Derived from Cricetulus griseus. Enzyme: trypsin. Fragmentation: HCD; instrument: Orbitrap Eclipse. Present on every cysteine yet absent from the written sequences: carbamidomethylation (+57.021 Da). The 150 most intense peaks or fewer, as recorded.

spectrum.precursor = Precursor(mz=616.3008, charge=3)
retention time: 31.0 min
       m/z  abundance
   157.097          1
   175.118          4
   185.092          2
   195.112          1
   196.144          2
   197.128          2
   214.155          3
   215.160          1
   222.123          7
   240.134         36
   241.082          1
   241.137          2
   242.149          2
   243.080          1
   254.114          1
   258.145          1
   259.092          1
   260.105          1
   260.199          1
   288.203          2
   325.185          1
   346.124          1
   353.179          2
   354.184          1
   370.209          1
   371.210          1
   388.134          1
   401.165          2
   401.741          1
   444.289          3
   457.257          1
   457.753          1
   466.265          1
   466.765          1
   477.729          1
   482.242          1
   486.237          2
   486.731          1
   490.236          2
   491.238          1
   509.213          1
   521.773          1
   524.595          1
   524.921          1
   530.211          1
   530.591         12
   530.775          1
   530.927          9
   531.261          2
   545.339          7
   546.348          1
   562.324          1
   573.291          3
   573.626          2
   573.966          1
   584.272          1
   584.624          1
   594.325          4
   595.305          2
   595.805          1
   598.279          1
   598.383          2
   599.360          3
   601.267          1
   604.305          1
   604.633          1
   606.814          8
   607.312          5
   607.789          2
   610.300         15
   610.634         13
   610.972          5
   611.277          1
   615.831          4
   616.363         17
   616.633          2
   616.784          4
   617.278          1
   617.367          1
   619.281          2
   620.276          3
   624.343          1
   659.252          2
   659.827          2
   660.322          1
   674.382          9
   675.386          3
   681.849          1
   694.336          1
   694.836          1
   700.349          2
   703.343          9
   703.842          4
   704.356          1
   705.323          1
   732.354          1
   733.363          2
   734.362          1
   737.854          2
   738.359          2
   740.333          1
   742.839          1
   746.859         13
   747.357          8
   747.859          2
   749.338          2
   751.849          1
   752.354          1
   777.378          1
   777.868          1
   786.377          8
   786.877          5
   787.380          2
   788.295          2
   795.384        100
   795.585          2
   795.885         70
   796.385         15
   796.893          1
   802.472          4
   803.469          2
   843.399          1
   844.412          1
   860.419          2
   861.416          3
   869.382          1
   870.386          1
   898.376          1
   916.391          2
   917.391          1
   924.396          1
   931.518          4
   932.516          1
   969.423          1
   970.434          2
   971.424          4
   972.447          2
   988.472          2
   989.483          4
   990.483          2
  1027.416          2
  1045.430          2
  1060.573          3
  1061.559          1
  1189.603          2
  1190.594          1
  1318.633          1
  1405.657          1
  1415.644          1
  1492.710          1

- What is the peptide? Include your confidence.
  EKPSSEEEEKETGVLR 99%

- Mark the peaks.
  internal GV at 157.10 | y1 at 175.12 | internal PS at 185.09 | b2-H2O at 240.13 | internal EE-H2O at 241.08 | b2-H2O M+1 at 241.14 | b2 at 258.15 | internal EE at 259.09 | y2 at 288.20 | internal SEE at 346.12 | internal EEE at 388.13 | internal PSSE at 401.17 | y7(2+) at 401.74 | y4 at 444.29 | y8-H2O(2+) at 457.26 | y8-NH3(2+) at 457.75 | y8(2+) at 466.27 | y8(2+) M+1 at 466.77 | internal PSSEE at 530.21 | y14(3+) at 530.59 | y14(3+) M+1 at 530.93 | y14(3+) M+2 at 531.26 | y5 at 545.34 | y15(3+) at 573.29 | y15(3+) M+1 at 573.63 | y10(2+) at 595.31 | y10(2+) M+1 at 595.81 | precursor-H2O(3+) at 610.30 | precursor-H2O(3+) M+1 at 610.63 | precursor-H2O(3+) M+2 at 610.97 | internal PSSEEE at 659.25 | y11(2+) at 659.83 | y6 at 674.38 | y6 M+1 at 675.39 | y12-H2O(2+) at 694.34 | y12-H2O(2+) M+1 at 694.84 | y12(2+) at 703.34 | y12(2+) M+1 at 703.84 | y13-H2O(2+) at 737.85 | y13-H2O(2+) M+1 at 738.36 | y13(2+) at 746.86 | y13(2+) M+1 at 747.36 | y13(2+) M+2 at 747.86 | y14-H2O(2+) at 786.38 | y14-H2O(2+) M+1 at 786.88 | y14-H2O(2+) M+2 at 787.38 | y14(2+) at 795.38 | y14(2+) M+1 at 795.89 | y14(2+) M+2 at 796.39 | y14(2+) M+3 at 796.89 | y7 at 802.47 | y7 M+1 at 803.47 | b8-H2O at 898.38 | b8 at 916.39 | b8 M+1 at 917.39 | y8 at 931.52 | y8 M+1 at 932.52 | b9-H2O at 1027.42 | b9 at 1045.43 | y10 at 1189.60 | y13 at 1492.71
Probably co-isolated: QIQQLESNNR/2 at m/z 615.31, with b2 at 242.15 | b3 at 370.21 | y4 at 490.24 | y5 at 619.28 | y7 at 860.42 | y8 at 988.47